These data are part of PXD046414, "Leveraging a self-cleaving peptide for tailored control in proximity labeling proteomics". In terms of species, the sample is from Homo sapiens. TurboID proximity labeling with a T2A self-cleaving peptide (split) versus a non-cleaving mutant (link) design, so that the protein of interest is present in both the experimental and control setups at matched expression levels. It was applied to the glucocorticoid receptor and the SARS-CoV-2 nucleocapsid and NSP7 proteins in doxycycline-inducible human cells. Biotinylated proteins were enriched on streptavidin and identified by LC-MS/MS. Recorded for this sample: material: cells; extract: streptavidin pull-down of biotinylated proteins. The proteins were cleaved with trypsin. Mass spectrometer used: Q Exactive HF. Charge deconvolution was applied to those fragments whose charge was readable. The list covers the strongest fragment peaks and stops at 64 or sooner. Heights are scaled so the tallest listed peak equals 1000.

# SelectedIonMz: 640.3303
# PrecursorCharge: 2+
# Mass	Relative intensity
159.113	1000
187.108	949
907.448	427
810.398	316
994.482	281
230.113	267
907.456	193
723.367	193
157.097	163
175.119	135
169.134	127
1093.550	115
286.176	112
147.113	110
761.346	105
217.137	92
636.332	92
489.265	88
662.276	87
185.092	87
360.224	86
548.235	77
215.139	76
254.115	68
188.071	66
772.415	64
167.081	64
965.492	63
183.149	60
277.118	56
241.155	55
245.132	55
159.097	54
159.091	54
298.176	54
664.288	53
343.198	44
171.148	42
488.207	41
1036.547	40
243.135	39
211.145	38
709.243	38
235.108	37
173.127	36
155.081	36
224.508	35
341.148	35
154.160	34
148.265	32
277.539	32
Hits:
#1 SVVSPSSFENVK - 99%
Bond coverage: 9 of 11; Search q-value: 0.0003; Protein's organism: Homo sapiens; Observed mass: 1278.646 Da; Cleavage: one end was not made by the enzyme
Assignments: 147.113: y1, 157.097: int(SP-CO), 159.113: a2, 167.081: int(SP-H2O), 185.092: int(SP), 187.108: b2, 235.108: int(SF), 277.118: int(FE), 286.176: b3, 343.198: y3-NH3, 360.224: y3, 489.265: y4, 548.235: int(PSSFE), 636.332: y5, 662.276: int(PSSFEN), 723.367: y6, 810.398: y7, 907.448: y8, 994.482: y9, 1093.550: y10